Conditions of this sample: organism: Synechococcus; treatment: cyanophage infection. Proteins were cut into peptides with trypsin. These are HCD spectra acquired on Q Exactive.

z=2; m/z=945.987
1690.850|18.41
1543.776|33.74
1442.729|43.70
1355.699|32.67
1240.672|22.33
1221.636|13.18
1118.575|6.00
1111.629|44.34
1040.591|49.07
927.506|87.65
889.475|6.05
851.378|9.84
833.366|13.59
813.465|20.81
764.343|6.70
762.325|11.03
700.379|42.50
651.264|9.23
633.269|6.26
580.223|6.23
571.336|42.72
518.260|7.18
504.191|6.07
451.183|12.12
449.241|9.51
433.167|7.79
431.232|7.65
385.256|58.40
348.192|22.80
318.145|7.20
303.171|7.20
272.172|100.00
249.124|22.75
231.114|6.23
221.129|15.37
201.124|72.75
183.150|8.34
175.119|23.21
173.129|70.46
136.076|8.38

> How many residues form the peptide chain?
The peptide is 16 residues long.

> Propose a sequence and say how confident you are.
TVFTSDEAINLEWLPR
Match confidence: very high
Other candidates: none close

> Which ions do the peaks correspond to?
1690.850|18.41 [y14]
1543.776|33.74 [y13]
1442.729|43.70 [y12]
1355.699|32.67 [y11]
1240.672|22.33 [y10]
1221.636|13.18 [?]
1118.575|6.00 [?]
1111.629|44.34 [y9]
1040.591|49.07 [y8]
927.506|87.65 [y7]
889.475|6.05 [?]
851.378|9.84 [b8]
833.366|13.59 [b8-H2O]
813.465|20.81 [y6]
764.343|6.70 [?]
762.325|11.03 [b7-H2O]
700.379|42.50 [y5]
651.264|9.23 [?]
633.269|6.26 [?]
580.223|6.23 [?]
571.336|42.72 [y4]
518.260|7.18 [b5-H2O]
504.191|6.07 [?]
451.183|12.12 [int(FTSD)]
449.241|9.51 [b4]
433.167|7.79 [?]
431.232|7.65 [b4-H2O]
385.256|58.40 [y3]
348.192|22.80 [b3]
318.145|7.20 [?]
303.171|7.20 [?]
272.172|100.00 [y2]
249.124|22.75 [int(FT)]
231.114|6.23 [int(FT-H2O)]
221.129|15.37 [int(FT-CO)]
201.124|72.75 [b2]
183.150|8.34 [?]
175.119|23.21 [y1]
173.129|70.46 [a2]
136.076|8.38 [?]

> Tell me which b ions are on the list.
b2, b3, b4 and b8.

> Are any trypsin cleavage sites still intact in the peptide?
The peptide contains none.

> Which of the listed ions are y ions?
y1, y2, y3, y4, y5, y6, y7, y8, y9, y10, y11, y12, y13 and y14.

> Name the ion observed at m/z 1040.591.
m/z 1040.591 = y8; the last 8 residues (INLEWLPR), charge 1+.